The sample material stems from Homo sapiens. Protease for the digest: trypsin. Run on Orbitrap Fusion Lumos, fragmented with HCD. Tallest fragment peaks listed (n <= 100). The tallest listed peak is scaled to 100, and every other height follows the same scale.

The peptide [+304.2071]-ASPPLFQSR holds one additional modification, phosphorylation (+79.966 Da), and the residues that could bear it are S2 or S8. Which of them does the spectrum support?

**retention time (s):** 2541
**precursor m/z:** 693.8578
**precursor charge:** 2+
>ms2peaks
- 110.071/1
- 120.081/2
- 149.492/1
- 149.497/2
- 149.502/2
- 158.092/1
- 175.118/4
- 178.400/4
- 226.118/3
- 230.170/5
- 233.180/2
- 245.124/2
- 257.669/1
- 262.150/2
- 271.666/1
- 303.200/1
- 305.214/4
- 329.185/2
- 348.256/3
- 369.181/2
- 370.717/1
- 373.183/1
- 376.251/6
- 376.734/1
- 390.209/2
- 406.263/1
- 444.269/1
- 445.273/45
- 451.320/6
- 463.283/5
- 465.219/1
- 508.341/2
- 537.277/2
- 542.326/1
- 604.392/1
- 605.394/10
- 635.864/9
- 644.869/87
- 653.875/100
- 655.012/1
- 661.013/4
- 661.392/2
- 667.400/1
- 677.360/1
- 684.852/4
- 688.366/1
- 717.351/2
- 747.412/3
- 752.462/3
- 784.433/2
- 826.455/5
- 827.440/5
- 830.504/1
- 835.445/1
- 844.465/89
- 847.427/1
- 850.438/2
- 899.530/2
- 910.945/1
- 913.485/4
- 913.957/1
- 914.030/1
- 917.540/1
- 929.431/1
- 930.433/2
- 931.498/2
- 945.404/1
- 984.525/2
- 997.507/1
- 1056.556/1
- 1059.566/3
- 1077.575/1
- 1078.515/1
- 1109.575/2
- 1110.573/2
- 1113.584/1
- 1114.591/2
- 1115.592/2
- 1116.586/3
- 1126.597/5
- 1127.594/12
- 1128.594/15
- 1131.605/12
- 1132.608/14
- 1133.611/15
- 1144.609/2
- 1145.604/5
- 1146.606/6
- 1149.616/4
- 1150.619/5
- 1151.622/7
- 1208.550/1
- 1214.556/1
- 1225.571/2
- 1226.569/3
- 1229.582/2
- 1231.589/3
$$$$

Compatible with y6 at 747.412, y7 at 844.465 and b5 at 850.438: S2. Not compatible: S8. The modification is located at S2, i.e. [+304.2071]-AS[+79.9663]PPLFQSR.

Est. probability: 0.99
Peak labels: imm F = 120.081, y1-NH3 = 158.092, y1 = 175.118, y2-NH3 = 245.124, y2 = 262.150, cleaved tag = 305.214, a1 = 348.256, y3-NH3 = 373.183, b1 = 376.251, y3 = 390.209, b2-H3PO4 = 445.273, y4 = 537.277, b3-H3PO4 = 542.326, precursor-H3PO4++ = 644.869, precursor-H2O++ = 684.852, y6 = 747.412, b5-H3PO4 = 752.462, y7-H2O = 826.455, y7-NH3 = 827.440, y7 = 844.465, b5 = 850.438, b6-H3PO4 = 899.530, y8-H3PO4 = 913.485, b6 = 997.507